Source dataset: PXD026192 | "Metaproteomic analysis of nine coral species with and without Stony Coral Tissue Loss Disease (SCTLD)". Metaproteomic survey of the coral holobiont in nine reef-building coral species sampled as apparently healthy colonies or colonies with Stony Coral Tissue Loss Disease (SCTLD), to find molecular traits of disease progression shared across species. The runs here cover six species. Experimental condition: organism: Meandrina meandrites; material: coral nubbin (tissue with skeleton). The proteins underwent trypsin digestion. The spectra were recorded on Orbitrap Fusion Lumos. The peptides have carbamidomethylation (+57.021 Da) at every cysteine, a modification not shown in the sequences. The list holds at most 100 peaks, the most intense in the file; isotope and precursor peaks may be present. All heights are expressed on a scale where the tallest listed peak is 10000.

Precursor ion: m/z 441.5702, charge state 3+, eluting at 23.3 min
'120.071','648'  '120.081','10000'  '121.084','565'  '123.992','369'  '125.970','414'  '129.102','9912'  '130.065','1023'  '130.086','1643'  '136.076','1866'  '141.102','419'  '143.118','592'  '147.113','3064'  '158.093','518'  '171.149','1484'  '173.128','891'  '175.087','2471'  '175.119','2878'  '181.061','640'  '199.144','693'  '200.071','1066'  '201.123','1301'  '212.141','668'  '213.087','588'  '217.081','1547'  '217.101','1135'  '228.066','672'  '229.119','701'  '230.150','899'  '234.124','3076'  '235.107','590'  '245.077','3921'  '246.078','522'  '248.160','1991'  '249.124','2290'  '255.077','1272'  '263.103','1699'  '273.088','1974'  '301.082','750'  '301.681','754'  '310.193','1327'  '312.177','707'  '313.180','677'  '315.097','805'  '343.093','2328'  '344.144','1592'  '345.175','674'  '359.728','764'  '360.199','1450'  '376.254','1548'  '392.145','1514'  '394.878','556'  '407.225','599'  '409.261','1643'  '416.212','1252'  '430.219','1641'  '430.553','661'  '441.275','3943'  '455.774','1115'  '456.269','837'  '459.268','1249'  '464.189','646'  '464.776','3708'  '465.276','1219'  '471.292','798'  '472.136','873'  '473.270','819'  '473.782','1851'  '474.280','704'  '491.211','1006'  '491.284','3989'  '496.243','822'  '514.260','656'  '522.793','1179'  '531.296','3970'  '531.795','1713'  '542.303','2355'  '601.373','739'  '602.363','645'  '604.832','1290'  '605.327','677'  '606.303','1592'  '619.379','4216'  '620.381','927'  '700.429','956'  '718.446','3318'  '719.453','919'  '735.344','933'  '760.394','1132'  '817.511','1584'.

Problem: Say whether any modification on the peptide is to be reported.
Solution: No modifications to list.

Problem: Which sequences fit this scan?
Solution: NFDEVVKDKTK
Conf.: 0.99
Competing matches: none in contention

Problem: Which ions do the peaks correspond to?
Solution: y1+ = 147.113, y2+ = 248.160, y3+ = 376.254, y4+ = 491.284, y5+ = 619.379, y5++ = 310.193, y6+ = 718.446, y6++ = 359.728, y7+ = 817.511, y7++ = 409.261, y8++ = 473.782, y9++ = 531.296, y10++ = 604.832, y1-H2O+ = 129.102, y1-NH3+ = 130.086, y2-H2O+ = 230.150, y4-H2O+ = 473.270, y5-H2O+ = 601.373, y5-NH3++ = 301.681, y6-H2O+ = 700.429, y8-H2O++ = 464.776, a2+ = 234.124, VV-CO internal = 171.149, VV internal = 199.144, EV-CO internal = 201.123, DE-CO internal = 217.081, EV internal = 229.119, FD-CO internal = 235.107, DE internal = 245.077, FD internal = 263.103, DEV internal = 344.144, DKT internal = 345.175, FDE internal = 392.145, VKDK internal = 471.292, FDEV internal = 491.211, imm. F = 120.081, imm. F isotope = 121.084, DE internal isotope = 246.078, y8-H2O++ isotope = 465.276, y8++ isotope = 474.280, y9++ isotope = 531.795, y5+ isotope = 620.381, y6+ isotope = 719.453

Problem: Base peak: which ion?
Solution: For m/z 120.081, the assignment is imm. F: the immonium ion of phenylalanine.

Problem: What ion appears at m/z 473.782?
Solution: m/z 473.782, ion y8++, the last 8 residues (EVVKDKTK), charge 2+.

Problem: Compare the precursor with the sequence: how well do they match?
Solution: Error +0.7 ppm vs. calculated m/z 441.5699.